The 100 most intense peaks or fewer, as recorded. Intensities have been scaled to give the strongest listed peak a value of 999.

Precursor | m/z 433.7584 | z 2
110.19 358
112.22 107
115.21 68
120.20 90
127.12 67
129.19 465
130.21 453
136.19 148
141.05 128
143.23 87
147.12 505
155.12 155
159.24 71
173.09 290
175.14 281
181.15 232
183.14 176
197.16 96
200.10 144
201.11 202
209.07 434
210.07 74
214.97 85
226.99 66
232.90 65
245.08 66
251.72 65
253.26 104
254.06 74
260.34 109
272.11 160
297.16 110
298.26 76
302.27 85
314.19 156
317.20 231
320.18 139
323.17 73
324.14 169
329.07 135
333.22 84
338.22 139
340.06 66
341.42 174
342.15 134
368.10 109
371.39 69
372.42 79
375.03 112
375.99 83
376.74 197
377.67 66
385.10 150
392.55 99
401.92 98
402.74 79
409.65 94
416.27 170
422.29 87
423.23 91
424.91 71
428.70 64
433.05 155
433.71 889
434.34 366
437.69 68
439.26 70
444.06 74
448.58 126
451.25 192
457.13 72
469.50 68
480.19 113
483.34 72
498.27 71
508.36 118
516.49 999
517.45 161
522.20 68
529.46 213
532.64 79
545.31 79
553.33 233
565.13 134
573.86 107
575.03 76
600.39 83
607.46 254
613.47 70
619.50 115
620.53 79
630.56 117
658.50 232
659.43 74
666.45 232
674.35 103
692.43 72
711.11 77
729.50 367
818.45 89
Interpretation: HAELVGLK - 99%
PTMs: none; Precursor error: +0.1 ppm; Explained intensity: 24%; Bond coverage: 7 of 7; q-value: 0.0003; Neutral mass: 865.502 Da; Residues whose order the peaks leave open: none
Matched peaks: 129.19 = y(1)-H2O+, 147.12 = y(1)+, 181.15 = a(2)+, 209.07 = b(2)+, 260.34 = y(2)+, 317.20 = y(3)+, 320.18 = b(3)-H2O+, 338.22 = b(3)+, 416.27 = y(4)+, 424.91 = precursor-H2O++, 451.25 = b(4)+, 529.46 = y(5)+, 658.50 = y(6)+, 659.43 = y(6)+ isotope, 692.43 = a(7)+, 729.50 = y(7)+

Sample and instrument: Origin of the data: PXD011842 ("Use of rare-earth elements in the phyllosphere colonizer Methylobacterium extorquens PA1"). The sample was obtained from Methylorubrum extorquens PA1. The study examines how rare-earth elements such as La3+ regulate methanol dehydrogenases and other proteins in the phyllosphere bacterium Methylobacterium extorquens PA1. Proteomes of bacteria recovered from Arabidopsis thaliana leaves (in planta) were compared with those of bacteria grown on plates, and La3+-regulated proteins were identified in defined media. Recorded for this sample: strain: PA1; material: bacterial cells. Enzyme used for proteolysis: trypsin. Which instrument and fragmentation? Orbitrap Fusion and HCD. Fragment m/z values are accurate only to about 0.5.